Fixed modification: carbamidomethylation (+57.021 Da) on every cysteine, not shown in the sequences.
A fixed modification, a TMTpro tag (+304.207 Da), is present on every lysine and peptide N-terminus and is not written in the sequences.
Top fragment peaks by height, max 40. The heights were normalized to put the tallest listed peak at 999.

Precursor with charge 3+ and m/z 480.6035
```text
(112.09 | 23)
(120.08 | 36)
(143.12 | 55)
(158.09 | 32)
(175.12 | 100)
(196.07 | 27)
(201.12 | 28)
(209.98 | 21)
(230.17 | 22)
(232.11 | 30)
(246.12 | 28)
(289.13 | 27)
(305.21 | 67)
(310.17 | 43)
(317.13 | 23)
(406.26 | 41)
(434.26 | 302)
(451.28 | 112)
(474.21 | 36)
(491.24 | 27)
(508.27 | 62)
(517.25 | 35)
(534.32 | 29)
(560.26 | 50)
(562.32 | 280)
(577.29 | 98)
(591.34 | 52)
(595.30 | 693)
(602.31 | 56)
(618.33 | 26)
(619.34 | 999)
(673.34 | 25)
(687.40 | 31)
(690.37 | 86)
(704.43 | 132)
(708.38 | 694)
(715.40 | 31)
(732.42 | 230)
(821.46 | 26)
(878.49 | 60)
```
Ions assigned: y1 at 175.12, y3 at 508.27, y4 at 595.30, y5 at 708.38, y6 at 821.46, y7 at 878.49, b1 at 434.26, b2 at 562.32, b3 at 619.34, b4 at 732.42, y1-NH3 at 158.09, y3-NH3 at 491.24, y3-NH3 2+ at 246.12, y4-H2O at 577.29, y5-H2O at 690.37, b3-NH3 at 602.31, b4-NH3 at 715.40, a1 at 406.26, a2 at 534.32, a3 at 591.34, a4 at 704.43, internal IS at 201.12, Imm-R-NH3 at 112.09, Imm-F at 120.08, cleaved tag at 305.21
Candidate peptides: {"EQGIISFWR": "80%", "EQGILSFWR": "15%"}
Mass alone cannot separate the I and L versions.
Neutral mass: 1438.789 Da

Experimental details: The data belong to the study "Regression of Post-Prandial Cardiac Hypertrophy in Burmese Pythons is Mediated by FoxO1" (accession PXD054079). The biological source of the sample is Python bivittatus. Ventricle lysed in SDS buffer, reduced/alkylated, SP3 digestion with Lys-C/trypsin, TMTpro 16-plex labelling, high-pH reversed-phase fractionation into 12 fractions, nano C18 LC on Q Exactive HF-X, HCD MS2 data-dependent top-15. The sample: material: heart ventricle tissue; mixed: pooled feeding timepoints (TMT multiplex). The proteins were cleaved with trypsin. MS instrument: Q Exactive HF-X. Note that fragments of known charge are reported as if singly charged.